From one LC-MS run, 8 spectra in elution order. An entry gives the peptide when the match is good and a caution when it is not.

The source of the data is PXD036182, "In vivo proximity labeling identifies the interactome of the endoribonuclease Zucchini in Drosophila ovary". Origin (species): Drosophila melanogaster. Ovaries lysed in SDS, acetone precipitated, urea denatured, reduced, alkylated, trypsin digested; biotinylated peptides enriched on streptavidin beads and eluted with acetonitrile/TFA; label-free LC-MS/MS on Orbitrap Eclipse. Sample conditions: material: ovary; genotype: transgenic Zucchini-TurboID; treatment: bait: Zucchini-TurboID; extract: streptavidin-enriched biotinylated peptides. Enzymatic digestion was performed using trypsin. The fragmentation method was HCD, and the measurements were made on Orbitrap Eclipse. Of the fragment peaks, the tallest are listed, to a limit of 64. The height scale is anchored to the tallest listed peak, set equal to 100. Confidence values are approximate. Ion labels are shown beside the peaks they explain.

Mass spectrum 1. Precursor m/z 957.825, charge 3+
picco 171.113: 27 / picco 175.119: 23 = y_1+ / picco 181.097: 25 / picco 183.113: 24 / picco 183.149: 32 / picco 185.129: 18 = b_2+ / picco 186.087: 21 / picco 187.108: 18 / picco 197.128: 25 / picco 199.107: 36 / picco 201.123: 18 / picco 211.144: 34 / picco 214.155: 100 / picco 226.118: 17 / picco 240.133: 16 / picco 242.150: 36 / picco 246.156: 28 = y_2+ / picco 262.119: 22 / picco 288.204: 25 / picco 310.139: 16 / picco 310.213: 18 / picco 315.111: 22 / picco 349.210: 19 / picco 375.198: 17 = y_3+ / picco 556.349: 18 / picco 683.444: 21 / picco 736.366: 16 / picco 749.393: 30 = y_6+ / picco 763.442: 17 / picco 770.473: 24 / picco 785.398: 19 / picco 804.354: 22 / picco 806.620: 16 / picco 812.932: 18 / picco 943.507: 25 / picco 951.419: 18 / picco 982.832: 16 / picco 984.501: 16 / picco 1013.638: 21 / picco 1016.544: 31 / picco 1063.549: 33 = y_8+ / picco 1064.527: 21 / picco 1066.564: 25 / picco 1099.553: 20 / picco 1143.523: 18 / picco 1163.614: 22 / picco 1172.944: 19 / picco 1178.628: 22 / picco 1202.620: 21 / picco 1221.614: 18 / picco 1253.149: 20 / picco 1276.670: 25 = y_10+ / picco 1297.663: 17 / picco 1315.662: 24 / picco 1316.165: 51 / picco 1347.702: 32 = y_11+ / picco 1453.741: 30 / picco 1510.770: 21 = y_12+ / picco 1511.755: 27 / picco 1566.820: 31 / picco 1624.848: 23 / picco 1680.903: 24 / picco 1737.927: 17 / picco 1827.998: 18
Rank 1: ALPTESQNFFILYANVEK[Carbamidomethyl]NIFEAR
Assignment confidence: 0.35

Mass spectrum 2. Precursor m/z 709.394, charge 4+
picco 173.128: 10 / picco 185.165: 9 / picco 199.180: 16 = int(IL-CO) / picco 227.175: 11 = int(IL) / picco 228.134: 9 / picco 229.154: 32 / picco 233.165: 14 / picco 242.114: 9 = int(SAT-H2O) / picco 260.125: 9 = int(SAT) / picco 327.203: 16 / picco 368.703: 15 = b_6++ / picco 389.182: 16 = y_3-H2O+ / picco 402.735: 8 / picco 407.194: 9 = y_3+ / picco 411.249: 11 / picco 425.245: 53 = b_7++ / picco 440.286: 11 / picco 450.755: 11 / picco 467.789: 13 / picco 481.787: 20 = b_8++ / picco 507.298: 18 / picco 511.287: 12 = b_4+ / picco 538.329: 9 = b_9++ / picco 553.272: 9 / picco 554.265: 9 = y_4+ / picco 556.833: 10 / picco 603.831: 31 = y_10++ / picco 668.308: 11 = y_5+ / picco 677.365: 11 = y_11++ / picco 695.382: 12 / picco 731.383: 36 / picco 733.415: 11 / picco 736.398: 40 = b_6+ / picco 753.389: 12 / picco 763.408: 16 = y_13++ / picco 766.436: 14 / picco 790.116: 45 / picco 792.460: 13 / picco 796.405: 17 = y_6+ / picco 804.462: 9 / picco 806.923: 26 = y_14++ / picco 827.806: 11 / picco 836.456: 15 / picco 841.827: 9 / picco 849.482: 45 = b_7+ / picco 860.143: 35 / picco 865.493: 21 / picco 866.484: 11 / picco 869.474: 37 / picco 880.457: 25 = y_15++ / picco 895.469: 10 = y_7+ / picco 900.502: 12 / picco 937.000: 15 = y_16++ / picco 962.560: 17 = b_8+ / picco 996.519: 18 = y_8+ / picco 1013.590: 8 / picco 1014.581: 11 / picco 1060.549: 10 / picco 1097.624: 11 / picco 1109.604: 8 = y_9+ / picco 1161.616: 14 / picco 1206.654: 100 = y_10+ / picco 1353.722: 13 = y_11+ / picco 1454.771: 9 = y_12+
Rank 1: [Carbamidomethyl]-LPKDPQILLFSATFPLTVKNFMEK
Assignment confidence: 0.60
Could also be: LPK[Carbamidomethyl]DPQILLFSATFPLTVKNFMEK (0.10)
The doubt is over which residue is modified.

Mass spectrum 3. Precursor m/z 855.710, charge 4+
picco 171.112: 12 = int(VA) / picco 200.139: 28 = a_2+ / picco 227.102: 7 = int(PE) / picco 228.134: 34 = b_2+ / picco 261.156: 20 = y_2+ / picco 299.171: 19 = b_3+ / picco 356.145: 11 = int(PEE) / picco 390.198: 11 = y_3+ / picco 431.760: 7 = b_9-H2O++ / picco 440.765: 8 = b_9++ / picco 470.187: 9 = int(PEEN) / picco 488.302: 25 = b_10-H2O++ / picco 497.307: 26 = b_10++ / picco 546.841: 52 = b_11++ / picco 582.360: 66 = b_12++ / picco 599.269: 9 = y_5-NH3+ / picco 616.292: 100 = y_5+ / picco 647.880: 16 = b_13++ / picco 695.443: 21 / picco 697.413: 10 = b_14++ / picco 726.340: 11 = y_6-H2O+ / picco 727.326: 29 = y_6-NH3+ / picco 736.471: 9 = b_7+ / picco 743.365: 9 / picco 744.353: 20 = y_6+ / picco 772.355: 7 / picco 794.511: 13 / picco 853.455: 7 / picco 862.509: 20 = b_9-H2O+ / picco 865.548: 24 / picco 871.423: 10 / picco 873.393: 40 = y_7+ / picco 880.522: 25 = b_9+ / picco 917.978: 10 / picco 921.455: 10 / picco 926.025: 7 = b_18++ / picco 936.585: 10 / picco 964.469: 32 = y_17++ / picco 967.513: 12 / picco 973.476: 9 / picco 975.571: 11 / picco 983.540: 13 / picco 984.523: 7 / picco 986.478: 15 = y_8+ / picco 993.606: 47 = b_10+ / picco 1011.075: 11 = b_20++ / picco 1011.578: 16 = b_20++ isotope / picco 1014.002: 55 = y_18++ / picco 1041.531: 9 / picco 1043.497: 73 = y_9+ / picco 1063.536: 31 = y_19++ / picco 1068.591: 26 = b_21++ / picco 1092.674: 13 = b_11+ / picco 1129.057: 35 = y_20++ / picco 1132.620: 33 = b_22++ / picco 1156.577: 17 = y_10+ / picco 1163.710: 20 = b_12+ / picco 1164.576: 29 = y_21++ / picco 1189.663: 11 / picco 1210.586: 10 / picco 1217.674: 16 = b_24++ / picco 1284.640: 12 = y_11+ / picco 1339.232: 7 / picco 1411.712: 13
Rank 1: [Carbamidomethyl]-GLAPKLVGSLVAMVVSDRVADQLGLEQPEENK
Assignment confidence: 0.30
Could also be: GLAPK[Carbamidomethyl]LVGSLVAMVVSDRVADQLGLEQPEENK (0.05)
The doubt is over which residue is modified.

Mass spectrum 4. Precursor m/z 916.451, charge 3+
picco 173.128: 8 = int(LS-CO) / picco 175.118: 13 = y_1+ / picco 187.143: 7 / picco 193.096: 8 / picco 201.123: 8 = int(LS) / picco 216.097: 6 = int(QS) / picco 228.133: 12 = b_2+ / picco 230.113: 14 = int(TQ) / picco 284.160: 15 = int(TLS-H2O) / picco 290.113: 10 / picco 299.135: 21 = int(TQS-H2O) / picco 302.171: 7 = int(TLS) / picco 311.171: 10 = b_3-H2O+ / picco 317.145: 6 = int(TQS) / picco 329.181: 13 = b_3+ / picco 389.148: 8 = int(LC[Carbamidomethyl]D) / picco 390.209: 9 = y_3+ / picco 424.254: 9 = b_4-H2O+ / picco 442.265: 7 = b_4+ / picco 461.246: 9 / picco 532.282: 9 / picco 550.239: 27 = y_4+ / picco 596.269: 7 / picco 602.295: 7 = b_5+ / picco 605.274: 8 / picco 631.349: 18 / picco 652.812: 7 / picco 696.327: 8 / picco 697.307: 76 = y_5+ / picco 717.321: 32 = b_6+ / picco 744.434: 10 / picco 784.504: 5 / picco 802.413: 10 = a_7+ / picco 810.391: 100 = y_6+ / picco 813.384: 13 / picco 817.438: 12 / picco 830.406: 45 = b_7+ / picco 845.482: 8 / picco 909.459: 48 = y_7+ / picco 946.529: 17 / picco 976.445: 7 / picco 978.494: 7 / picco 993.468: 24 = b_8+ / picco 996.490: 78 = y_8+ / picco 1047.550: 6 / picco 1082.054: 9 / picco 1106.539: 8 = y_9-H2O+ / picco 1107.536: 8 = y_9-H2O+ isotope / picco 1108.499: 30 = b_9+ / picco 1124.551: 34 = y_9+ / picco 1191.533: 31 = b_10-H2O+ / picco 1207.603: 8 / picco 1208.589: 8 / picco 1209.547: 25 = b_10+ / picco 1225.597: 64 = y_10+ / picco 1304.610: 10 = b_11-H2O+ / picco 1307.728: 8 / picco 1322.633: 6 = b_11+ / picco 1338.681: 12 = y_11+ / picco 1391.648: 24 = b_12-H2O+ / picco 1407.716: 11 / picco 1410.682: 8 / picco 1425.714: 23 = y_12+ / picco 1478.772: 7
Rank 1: [Carbamidomethyl]-LGTLC[Carbamidomethyl]DLYDTLSITQSVIFC[Carbamidomethyl]NTR
Assignment confidence: 0.45

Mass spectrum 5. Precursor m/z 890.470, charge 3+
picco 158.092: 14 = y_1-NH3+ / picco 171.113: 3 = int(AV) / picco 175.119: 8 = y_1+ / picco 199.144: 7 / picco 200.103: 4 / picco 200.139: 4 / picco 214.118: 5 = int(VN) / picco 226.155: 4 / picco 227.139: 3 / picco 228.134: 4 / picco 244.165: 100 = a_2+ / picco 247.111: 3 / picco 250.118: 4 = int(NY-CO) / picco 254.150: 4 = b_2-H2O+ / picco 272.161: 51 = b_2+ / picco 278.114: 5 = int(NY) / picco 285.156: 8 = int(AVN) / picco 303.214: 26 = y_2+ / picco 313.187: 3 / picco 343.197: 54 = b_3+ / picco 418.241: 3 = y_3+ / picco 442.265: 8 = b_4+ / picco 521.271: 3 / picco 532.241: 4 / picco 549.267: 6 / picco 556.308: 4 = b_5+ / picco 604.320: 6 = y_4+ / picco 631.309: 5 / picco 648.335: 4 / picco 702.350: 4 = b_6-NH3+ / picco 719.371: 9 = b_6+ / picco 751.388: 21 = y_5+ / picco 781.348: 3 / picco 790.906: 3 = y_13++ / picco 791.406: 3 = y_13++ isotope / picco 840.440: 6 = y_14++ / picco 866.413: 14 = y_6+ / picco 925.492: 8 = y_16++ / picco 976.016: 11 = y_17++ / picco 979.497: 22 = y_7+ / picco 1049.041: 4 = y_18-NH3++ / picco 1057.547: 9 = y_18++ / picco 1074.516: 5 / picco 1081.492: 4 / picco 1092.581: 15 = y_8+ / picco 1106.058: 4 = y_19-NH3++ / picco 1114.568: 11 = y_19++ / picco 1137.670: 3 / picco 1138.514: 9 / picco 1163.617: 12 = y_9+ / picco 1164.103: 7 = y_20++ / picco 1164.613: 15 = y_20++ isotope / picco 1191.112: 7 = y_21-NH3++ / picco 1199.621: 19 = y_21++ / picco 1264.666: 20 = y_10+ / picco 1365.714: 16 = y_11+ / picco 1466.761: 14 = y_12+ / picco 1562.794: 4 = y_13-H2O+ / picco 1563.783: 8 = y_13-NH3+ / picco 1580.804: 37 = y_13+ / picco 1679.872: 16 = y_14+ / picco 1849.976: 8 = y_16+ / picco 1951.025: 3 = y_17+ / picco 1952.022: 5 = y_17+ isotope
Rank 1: [Carbamidomethyl]-TIAVNYTGLVNTTTAILDFWDKR
Assignment confidence: 0.65

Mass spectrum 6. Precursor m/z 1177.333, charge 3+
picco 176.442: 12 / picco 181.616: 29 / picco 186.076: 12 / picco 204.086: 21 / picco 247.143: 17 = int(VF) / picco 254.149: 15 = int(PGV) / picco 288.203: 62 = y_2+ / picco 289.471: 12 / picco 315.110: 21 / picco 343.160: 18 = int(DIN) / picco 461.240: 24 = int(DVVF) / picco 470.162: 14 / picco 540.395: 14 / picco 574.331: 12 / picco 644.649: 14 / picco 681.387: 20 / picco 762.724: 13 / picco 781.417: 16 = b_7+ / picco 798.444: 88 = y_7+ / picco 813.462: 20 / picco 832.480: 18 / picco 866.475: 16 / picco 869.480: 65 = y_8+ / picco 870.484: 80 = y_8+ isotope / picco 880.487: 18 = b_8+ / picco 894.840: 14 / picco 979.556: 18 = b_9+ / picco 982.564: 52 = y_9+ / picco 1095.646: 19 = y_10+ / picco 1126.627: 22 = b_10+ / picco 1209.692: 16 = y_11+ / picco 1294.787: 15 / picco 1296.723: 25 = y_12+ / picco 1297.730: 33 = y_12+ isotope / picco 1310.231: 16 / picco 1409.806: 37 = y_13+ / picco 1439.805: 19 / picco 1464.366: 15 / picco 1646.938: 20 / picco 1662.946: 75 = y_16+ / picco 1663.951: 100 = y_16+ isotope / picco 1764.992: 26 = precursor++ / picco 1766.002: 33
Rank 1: LPNNKVDVVFVVDINVTPGVLSNLIAPAINDIR as its M+1 isotope
Assignment confidence: 0.90

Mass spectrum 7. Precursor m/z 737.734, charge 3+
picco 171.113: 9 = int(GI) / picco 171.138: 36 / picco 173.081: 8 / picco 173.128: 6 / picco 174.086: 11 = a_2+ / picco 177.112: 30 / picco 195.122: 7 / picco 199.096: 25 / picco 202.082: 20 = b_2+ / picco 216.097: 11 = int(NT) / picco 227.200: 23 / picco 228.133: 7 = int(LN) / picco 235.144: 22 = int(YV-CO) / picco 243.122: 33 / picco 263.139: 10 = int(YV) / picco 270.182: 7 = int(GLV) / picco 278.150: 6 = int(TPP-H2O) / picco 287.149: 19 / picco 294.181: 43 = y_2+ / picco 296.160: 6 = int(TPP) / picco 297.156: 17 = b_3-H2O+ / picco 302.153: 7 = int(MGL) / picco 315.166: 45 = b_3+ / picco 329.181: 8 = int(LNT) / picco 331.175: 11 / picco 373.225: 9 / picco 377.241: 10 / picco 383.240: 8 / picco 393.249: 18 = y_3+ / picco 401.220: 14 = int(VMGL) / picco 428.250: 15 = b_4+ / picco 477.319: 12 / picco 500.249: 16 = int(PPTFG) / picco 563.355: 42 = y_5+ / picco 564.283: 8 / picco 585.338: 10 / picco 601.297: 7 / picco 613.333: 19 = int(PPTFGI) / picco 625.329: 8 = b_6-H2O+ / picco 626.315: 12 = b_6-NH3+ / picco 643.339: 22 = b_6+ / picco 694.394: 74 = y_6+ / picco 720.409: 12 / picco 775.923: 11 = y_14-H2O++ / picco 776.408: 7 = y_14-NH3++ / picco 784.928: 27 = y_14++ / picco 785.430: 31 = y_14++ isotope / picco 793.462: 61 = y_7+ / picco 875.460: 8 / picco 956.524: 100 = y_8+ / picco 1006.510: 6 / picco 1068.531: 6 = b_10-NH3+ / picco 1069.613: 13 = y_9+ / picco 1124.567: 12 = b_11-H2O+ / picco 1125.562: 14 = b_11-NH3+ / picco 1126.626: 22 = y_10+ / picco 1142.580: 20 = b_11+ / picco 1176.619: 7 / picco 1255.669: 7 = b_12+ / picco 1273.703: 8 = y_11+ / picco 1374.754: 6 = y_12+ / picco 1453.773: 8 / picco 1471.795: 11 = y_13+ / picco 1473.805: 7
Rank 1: NSLLNTPPTFGIYVMGLVFK
Assignment confidence: 0.99
Protein's organism: Drosophila melanogaster

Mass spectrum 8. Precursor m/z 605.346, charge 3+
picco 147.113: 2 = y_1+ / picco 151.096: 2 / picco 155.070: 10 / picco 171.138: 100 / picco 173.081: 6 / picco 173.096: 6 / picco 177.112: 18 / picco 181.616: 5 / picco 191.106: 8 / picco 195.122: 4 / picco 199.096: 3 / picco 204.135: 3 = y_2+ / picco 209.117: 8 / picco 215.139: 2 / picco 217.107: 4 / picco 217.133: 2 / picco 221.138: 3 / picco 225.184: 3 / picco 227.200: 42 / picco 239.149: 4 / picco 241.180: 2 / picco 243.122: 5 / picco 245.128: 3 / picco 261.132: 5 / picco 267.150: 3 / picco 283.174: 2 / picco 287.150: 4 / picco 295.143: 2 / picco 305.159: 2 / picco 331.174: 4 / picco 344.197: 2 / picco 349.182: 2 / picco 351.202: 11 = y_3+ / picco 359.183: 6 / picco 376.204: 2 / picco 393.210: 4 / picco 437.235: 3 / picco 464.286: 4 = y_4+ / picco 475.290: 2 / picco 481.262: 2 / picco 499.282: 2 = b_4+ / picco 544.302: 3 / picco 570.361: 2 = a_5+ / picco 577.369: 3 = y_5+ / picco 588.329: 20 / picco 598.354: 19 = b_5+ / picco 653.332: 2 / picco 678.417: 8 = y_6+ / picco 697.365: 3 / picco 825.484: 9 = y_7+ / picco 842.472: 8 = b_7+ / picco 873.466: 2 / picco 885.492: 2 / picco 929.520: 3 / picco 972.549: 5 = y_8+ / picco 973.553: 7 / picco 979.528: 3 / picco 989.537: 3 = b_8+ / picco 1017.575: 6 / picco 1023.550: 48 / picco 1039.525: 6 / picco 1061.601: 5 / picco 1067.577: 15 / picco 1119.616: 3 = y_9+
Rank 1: [Carbamidomethyl]-KLEAVPFFFTLIFGK
Assignment confidence: 0.45
Could also be: K[Carbamidomethyl]LEAVPFFFTLIFGK (0.20)
The doubt is over which residue is modified.